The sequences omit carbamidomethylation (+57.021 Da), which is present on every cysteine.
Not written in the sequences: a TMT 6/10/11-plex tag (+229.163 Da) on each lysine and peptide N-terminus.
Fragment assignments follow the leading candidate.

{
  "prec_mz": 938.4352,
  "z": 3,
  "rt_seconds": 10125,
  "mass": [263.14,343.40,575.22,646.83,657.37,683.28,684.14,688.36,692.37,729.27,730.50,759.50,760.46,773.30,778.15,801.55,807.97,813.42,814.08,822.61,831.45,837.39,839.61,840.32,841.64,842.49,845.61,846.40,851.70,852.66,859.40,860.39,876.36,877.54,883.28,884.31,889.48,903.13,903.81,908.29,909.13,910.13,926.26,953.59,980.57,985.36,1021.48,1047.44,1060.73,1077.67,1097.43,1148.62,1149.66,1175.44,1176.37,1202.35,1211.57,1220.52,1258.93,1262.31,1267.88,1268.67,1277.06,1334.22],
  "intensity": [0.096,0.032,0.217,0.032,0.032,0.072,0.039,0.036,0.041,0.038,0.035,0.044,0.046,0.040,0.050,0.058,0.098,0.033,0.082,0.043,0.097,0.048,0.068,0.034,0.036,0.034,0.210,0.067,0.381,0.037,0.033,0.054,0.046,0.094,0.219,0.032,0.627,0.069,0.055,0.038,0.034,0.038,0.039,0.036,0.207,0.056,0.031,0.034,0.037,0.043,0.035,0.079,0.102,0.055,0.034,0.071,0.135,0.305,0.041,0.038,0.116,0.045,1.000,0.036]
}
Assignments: 263.14 -> y2 +LM, 837.39 -> y7, 908.29 -> y8 +A, 343.40 -> b1 +L, 876.36 -> b6, 1077.67 -> b8 +SN, 1148.62 -> b9 +A, 903.13 -> b15²⁺, 953.59 -> b16²⁺ +T
Plausible peptides:
1. LLGTDFSNASM[Oxidation]YDGSTACTEAILM	0.85
Molecular formula: C116[13C]4H190N27[15N]O43S3
Cleavages seen: 8 of 23
Residues the ladder does not order: L2-F6, S7-N8, S10-S15, C18-I22, L23-M24

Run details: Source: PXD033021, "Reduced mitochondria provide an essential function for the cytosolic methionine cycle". The specimen is from Paratrimastix pyriformis. enzyme=trypsin. Instrument: Orbitrap Fusion; fragmentation: CID. Fragments were measured at unit resolution, so match them within 0.5 m/z.